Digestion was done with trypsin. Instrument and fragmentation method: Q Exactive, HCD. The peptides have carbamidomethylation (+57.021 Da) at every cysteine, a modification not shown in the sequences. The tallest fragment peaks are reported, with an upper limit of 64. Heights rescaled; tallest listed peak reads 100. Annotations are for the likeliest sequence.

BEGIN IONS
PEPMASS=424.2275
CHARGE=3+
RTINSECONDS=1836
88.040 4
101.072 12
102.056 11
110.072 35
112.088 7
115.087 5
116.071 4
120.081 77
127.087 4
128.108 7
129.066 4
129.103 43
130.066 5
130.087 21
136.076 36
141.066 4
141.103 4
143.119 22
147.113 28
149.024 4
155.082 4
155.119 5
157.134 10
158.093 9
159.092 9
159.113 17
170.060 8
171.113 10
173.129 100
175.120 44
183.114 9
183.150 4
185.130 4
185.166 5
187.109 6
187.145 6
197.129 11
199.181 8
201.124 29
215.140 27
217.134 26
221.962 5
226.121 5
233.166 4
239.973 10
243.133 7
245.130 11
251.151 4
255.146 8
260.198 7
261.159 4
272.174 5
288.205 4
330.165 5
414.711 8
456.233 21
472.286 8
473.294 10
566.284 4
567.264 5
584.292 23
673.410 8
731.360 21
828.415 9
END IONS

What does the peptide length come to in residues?
11 residues.

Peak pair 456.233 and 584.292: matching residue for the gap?
The gap is 128.059, which matches glutamine (Q), residue mass 128.059.

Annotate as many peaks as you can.
101.072 → immonium Q
102.056 → immonium E
110.072 → immonium H
112.088 → immonium R-17
120.081 → immonium F
158.093 → y1-17
173.129 → a2
175.120 → y1
183.114 → b2-18
201.124 → b2
215.140 → LE-28 internal
217.134 → PF-28 internal
243.133 → LE internal
245.130 → PF internal
330.165 → b3
414.711 → y7^2
456.233 → y4
566.284 → y5-18
567.264 → y5-17
584.292 → y5
731.360 → y6
828.415 → y7

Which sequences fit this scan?
- SLELPFQGSHR (0.99)

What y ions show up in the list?
y1, y4, y5, y6 and y7.